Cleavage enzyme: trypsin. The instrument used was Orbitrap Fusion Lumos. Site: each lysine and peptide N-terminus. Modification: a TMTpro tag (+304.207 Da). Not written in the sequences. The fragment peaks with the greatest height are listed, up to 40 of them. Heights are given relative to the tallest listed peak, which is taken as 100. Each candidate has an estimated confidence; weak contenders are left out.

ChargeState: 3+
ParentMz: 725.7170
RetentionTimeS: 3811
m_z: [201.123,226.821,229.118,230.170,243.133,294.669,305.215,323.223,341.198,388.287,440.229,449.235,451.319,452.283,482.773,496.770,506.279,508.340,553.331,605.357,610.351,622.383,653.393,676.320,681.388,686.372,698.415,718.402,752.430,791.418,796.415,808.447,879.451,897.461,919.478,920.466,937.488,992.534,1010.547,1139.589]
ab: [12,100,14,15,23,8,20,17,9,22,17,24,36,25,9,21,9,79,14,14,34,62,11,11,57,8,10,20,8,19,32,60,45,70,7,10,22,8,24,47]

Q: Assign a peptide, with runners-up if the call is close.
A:
1. FTGAN[Deamidated]TLEVEGENGK | 99%

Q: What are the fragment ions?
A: 451.319: y(1) | 508.340: y(2) | 622.383: y(3) | 808.447: y(5) | 937.488: y(6) | 452.283: b(1) | 553.331: b(2) | 610.351: b(3) | 681.388: b(4) | 796.415: b(5) | 897.461: b(6) | 1010.547: b(7) | 1139.589: b(8) | 605.357: y(3)-NH3 | 791.418: y(5)-NH3 | 919.478: y(6)-H2O | 920.466: y(6)-NH3 | 879.451: b(6)-H2O | 992.534: b(7)-H2O | 653.393: a(4) | 201.123: int(EV-CO) | 229.118: int(EV) | 243.133: int(LE) | 305.215: whole tag

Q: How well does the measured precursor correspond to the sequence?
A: By calculation the m/z is 725.7190, which means an error of -2.8 ppm.